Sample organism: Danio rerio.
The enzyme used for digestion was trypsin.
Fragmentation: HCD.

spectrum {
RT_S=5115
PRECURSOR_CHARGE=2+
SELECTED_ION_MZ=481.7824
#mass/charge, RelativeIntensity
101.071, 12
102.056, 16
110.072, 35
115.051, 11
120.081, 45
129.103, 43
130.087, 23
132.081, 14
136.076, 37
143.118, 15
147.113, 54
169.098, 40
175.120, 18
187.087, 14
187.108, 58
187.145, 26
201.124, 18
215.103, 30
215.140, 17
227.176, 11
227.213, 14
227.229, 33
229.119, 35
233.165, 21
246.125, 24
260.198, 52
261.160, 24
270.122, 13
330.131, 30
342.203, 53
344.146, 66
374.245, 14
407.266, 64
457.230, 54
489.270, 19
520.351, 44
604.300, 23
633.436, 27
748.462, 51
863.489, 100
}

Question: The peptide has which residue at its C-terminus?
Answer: Lysine, K.

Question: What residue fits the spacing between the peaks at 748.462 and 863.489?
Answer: Observed 115.027, residue mass 115.027, matched to aspartate (D).

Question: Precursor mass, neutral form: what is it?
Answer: Using (m/z − 1.00728) × 2, the mass is 961.550 Da.

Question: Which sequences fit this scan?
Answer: VDDILFLK 99%

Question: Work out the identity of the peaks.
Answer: [(147.113, "y1"), (260.198, "y2"), (407.266, "y3"), (520.351, "y4"), (633.436, "y5"), (748.462, "y6"), (863.489, "y7"), (215.103, "b2"), (330.131, "b3"), (129.103, "y1-H2O"), (130.087, "y1-NH3"), (187.108, "a2"), (201.124, "int. DI-CO"), (227.176, "int. IL"), (229.119, "int. DI"), (233.165, "int. LF-CO"), (261.160, "int. LF"), (342.203, "int. DIL"), (344.146, "int. DDI"), (374.245, "int. ILF"), (457.230, "int. DDIL"), (489.270, "int. DILF"), (120.081, "Imm-F")]

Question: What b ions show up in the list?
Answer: b2 and b3.

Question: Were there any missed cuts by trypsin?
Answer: Zero.

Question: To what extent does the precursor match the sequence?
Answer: We calculate m/z 481.7815, so the error is +1.9 ppm.

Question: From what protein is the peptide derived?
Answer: RNA binding motif protein 12B (rbm12bb, E7F6E2), residues 181 to 188.